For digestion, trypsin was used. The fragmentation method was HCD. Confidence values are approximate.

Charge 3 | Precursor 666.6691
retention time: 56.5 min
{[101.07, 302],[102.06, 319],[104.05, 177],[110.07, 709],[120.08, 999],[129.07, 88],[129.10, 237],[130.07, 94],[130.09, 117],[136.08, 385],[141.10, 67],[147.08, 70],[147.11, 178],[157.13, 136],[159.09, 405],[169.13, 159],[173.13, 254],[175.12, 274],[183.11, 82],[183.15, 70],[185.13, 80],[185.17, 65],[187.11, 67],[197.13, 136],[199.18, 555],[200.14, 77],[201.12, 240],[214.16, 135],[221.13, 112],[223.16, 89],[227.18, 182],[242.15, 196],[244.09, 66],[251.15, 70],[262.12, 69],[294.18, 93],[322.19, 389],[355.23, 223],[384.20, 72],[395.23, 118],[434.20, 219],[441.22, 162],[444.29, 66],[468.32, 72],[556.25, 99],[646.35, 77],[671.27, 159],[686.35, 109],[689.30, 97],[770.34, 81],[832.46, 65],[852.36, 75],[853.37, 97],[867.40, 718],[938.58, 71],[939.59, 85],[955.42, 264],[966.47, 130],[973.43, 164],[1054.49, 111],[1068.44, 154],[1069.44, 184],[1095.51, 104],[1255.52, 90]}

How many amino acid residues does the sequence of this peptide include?
Peptide length = 17 residues.

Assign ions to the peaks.
F immonium = 120.08, y7 = 867.40, H immonium = 110.07, E immonium = 102.06, Q immonium = 101.07, y1 = 175.12, a2 = 173.13, b2 = 201.12, y7 2+ = 434.20, y3 = 441.22, y5 = 671.27, y8 = 966.47, y9 = 1095.51, y4 = 556.25, b2-H2O = 183.11, y6 = 770.34

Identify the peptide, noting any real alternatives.
* LSLQSFNLEVPVDDHER [almost certain, 99%]

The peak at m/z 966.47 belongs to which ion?
m/z 966.47 is identified as y8, representing the last 8 residues (VPVDDHER), charge 1+.

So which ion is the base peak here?
mz=120.08; ion=F immonium; description=the immonium ion of phenylalanine

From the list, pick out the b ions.
b2.

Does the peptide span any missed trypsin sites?
Missed sites: 0.